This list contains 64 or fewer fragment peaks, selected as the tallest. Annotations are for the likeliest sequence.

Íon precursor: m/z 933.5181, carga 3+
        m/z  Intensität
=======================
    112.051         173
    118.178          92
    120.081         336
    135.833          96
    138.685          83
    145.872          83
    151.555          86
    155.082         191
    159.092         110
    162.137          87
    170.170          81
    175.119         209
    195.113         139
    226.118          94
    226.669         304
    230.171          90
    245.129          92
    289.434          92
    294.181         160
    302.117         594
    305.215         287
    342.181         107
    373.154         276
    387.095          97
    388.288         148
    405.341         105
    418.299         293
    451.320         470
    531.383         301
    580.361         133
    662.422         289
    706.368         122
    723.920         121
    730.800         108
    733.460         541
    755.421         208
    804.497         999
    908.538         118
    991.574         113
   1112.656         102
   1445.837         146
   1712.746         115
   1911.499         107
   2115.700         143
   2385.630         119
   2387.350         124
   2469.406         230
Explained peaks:
y1 +K(tmtpro)	451.32
y2 +E	580.36
y5 +NTL	908.54
y10++	755.42
b1 +(tmtpro)-I	418.30
b2 +L	531.38
b3 +M	662.42
b4 +A	733.46
b5 +A	804.50
y6-CH4SO	991.57
y10-CH4SO	1445.84
int PG	155.08
int PP	195.11
int APG	226.12
int PF	245.13
int PGM(ox)	302.12
int PPF	342.18
int APGM(ox)	373.15
imm F	120.08
intact tag	305.22
What it could be:
1. (tmtpro)-ILMAAPGM(ox)AIPPFIM(ox)NTLEK(tmtpro) (prob. 90%)
PTMs: a TMTpro tag on the N-terminus, oxidation on M8, oxidation on M15 and a TMTpro tag on K20 | Calculated mass: 2797.5441 Da | Mass error: -4.2 ppm | Backbone bonds with an ion: 9 of 19 | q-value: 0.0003 | Protein match: Sideroflexin-1 (SFXN1, Q9H9B4) | Location: 234-253 | Taxon: Homo sapiens

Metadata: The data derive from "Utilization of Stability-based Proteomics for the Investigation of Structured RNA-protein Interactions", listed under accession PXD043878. The sample derives from Homo sapiens. Experimental condition: strain: LNCaP; material: nuclear lysate. Enzyme: trypsin. The measurements used Orbitrap Exploris 480 as the mass spectrometer and HCD for fragmentation.